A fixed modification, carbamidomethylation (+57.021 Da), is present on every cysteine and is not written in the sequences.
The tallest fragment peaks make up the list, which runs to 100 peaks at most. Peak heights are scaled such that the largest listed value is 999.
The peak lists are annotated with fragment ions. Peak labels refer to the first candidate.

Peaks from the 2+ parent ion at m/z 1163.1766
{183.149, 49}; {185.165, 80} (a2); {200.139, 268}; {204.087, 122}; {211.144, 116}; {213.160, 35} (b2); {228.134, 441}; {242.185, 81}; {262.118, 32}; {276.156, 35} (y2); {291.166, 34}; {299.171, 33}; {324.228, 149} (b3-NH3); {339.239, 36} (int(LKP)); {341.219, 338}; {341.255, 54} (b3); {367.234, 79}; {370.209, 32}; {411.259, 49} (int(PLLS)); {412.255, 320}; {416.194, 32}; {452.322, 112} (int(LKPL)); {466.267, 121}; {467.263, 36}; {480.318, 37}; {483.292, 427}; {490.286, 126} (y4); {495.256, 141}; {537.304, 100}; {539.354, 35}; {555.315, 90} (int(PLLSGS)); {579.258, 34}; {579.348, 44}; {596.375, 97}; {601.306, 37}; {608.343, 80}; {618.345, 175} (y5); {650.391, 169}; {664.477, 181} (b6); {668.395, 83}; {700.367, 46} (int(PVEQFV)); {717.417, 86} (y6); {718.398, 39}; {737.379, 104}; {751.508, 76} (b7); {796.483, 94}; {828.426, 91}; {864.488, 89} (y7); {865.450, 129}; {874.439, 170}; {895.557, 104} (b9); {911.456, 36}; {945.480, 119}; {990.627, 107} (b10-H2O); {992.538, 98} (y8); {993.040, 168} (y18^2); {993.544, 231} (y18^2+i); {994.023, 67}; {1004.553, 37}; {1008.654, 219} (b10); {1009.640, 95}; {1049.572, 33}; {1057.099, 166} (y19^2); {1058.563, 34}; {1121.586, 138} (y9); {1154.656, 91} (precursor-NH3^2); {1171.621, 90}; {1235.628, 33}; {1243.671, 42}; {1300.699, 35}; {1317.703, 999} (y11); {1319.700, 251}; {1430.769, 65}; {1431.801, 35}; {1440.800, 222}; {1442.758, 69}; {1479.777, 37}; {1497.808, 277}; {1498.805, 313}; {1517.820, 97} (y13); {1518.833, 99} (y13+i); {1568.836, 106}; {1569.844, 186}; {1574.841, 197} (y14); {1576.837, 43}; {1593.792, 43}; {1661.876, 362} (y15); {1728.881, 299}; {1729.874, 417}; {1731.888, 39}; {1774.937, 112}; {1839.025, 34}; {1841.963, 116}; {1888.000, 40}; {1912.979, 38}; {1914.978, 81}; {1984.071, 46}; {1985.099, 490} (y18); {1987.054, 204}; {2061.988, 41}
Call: VLKPLLSGSIPVEQFVQTLEK
Conf.: 0.99
Modifications: none; Mass error: +1.3 ppm; Matched intensity: 39%; Cleavages seen: 14 of 20; Protein: Integrator complex subunit 9 (INTS9, Q9NV88); Observed mass: 2324.339 Da; Order not shown by the fragments: V1-L2, P4-L6, P11-V12, T18-L19, E20-K21

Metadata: Origin (species): Homo sapiens. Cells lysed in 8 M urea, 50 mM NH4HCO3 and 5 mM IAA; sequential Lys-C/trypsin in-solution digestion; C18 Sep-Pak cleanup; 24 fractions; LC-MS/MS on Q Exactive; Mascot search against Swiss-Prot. Recorded for this sample: run type: fraction series; strain: Hep3B; material: cells; health: hepatocellular carcinoma; method: Q Exactive, data-dependent LC-MS/MS; fraction: fraction 19. Spectra were acquired by HCD fragmentation.